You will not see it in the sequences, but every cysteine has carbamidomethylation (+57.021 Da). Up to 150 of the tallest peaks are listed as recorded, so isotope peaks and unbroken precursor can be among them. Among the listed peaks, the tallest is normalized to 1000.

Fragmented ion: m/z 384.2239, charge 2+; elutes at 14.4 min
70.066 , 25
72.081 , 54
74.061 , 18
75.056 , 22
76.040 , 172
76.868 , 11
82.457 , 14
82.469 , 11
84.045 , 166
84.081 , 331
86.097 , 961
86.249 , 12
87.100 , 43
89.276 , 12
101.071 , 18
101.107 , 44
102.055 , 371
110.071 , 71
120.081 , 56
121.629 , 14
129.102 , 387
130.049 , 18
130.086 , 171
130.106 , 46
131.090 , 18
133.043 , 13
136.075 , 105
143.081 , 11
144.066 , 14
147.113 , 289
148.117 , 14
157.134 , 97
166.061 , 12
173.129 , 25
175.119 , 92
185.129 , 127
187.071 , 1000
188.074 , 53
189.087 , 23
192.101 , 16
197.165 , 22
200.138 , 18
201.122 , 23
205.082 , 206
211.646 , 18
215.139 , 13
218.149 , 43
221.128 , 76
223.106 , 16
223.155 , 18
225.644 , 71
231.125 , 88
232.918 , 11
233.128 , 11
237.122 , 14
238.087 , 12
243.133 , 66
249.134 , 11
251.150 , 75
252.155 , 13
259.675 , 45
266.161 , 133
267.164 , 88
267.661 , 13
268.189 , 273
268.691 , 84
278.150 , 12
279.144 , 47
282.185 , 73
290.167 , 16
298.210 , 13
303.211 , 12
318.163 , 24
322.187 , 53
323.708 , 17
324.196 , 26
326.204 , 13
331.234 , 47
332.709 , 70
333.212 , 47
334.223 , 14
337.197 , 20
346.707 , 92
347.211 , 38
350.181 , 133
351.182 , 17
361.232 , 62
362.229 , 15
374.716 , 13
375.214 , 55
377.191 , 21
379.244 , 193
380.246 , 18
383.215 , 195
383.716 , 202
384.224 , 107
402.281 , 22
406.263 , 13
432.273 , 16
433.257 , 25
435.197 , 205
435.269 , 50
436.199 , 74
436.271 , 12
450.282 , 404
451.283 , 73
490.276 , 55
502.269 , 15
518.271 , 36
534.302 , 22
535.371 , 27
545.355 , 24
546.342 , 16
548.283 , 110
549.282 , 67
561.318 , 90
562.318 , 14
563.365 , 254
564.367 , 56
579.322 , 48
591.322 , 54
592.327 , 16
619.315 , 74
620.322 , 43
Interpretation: KHIAIEG
Conf.: 90%
Molecular formula: C34H58N10O10
Calculated monoisotopic mass: 766.4337 Da
Precursor error: -0.6 ppm
Explained intensity: 57%
Bond coverage: 5 of 6
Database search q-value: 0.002
Order taken from the database: K1-H2
Fragment assignments:
y2-18 187.071
imm. L/I 86.097
b4 450.282
imm. E 102.055
imm. K-17 84.081
b5 563.365
y2 205.082
b3 379.244
y1 76.040
imm. E-18 84.045
b2 266.161
int(IA) 185.129
p^2 384.224
int(IA-28) 157.134
b6^2 346.707
int(HI) 251.150
b4 M+1 451.283
b5^2 282.185
imm. H 110.071
b4^2 225.644
int(IE) 243.133
b3-18 361.232
b5 M+1 564.367
p-18^2 375.214
y2-18 M+1 188.074
int(HIA) 322.187
int(HIAI) 435.269
a1 101.107
imm. L/I M+1 87.100
b6^2 M+1 347.211
a5 535.371
b4-17 433.257
b5-18 545.355
y3 318.163
b3 M+1 380.246
int(HI-28) 223.155
b4-18 432.273
b5-17 546.342
int(IAI) 298.210
int(IE-28) 215.139
int(HI) M+1 252.155
int(HIAI) M+1 436.271
b2-17 249.134

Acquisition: Digestion enzyme: trypsin.